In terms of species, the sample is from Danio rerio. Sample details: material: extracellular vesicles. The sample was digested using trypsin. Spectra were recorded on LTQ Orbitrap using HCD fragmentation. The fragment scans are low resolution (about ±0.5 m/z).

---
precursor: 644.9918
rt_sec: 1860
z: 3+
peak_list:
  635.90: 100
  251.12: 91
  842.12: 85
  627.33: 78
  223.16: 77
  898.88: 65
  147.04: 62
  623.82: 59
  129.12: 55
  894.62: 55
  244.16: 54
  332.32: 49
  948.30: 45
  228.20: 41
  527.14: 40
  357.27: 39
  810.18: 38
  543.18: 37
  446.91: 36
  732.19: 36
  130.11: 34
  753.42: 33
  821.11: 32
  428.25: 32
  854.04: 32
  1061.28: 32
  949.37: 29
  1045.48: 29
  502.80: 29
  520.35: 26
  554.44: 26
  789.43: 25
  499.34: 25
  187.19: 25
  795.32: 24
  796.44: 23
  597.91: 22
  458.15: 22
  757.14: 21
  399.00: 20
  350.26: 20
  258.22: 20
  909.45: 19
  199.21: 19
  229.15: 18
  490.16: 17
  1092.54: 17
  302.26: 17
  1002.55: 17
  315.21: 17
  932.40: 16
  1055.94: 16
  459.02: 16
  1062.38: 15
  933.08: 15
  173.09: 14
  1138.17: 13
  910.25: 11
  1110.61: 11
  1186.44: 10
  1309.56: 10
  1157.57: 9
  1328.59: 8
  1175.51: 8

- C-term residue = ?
  K, that is, lysine.

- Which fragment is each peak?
  147.04 y1 +K
357.27 y3 +PL
428.25 y4 +A
543.18 y5 +D
795.32 y7 +HD
757.14 y13(2+)
842.12 y15(2+) +VA
898.88 y16(2+) +L
251.12 b2 +HL
350.26 b3 +V
446.91 b8(2+)
520.35 b9(2+) +M[+15.9949]
753.42 b13(2+)
502.80 b13(3+)
129.12 y1-H2O
223.16 a2

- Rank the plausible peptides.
  - HLVANNKDM[+15.9949]VHDDAPLK: very strong, 99%

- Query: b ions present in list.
  b2, b3, b8, b9 and b13.

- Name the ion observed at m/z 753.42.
  The ion observed at m/z 753.42 is b13(2+). It represents the first 13 residues (HLVANNKDMVHDD), charge 2+.

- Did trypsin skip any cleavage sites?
  Yes, 1; the enzyme did not cut after K7.

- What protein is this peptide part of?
  Vitellogenin 4 precursor (vtg4, A0A8M1NAN4), residues 316 to 332; the same sequence is also encoded elsewhere (other genes: 1).